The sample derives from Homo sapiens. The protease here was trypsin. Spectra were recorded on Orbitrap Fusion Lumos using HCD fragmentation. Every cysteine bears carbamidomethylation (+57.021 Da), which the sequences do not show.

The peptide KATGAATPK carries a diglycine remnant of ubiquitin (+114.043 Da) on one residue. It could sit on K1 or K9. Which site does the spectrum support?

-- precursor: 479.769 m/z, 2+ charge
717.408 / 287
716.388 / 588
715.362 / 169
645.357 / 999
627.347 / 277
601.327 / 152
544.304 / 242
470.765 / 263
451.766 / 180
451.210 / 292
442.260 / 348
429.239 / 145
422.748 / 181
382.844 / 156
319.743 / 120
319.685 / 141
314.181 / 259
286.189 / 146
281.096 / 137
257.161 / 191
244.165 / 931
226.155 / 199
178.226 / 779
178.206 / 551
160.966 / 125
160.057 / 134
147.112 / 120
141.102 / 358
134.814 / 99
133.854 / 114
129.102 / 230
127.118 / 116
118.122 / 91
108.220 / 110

ion(s): y2 at 244.165, y7 at 645.357 and y8 at 716.388 | fits: K1 | does not fit: K9. The modification is assigned to K1: K(+114.04)ATGAATPK.

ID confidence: high, 99%
Peaks accounted for: 147.112 y1; 244.165 y2; 544.304 y6; 645.357 y7; 716.388 y8; 314.181 b2; 715.362 b7; 129.102 y1-18; 226.155 y2-18; 627.347 y7-18; 286.189 a2; 470.765 prec-18^2